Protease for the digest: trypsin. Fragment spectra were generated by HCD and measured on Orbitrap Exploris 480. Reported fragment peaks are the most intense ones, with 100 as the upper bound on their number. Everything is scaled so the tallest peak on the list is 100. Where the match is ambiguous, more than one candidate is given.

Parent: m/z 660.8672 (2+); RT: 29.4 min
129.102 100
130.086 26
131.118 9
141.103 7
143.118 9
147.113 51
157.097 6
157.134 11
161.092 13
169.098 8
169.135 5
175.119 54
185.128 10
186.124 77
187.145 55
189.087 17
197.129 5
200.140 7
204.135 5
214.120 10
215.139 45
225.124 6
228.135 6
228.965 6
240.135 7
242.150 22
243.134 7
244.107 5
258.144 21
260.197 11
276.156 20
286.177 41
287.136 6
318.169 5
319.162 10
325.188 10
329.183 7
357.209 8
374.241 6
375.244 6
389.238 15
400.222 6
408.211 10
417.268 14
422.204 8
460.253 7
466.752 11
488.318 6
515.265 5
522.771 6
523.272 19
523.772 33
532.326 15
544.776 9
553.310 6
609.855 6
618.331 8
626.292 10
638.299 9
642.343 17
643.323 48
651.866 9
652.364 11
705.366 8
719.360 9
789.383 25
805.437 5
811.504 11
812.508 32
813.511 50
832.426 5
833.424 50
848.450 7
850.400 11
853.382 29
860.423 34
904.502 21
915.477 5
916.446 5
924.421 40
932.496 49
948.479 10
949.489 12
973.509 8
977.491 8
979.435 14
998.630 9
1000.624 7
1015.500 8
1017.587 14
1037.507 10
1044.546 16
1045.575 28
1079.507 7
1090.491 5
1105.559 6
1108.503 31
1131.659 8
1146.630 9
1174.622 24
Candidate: unknown